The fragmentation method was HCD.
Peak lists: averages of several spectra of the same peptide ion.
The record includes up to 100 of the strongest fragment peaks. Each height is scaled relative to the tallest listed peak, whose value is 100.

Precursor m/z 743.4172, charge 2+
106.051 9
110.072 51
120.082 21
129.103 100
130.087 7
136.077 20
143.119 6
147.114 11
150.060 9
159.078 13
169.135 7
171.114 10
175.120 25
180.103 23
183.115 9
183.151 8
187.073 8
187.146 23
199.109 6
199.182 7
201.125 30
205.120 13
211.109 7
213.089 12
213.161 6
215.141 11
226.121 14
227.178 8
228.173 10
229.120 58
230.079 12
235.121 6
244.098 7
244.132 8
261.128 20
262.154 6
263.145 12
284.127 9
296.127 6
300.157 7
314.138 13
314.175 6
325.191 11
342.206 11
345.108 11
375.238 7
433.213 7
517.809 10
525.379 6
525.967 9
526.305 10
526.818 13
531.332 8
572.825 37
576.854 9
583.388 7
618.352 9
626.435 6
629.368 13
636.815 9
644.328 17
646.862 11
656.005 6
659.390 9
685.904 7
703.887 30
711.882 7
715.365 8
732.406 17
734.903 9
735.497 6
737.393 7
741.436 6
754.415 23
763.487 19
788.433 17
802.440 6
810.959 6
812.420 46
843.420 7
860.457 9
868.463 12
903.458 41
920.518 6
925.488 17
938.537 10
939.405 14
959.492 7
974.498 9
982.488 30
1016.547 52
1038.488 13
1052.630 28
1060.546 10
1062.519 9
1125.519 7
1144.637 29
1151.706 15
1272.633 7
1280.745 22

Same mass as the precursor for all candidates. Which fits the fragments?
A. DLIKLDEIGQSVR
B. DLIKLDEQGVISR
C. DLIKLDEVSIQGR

B, namely DLIKLDEQGVISR.

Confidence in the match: confident
Marked peaks: y1+ +R at 175.120 | y2+ +S at 262.154 | y3+ +I at 375.238 | y5+ +GV at 531.332 | y6+ +Q at 659.390 | y7+ +E at 788.433 | y8+ +D at 903.458 | y9+ +L at 1016.547 | y10+ +K at 1144.637 | y10++ at 572.825 | y11++ +I at 629.368 | y12++ +L at 685.904 | b2+ +DL at 229.120 | b3+ +I at 342.206 | b5+ +KL at 583.388 | b2-H2O+ at 211.109 | a2+ at 201.125 | prec-NH3++ at 734.903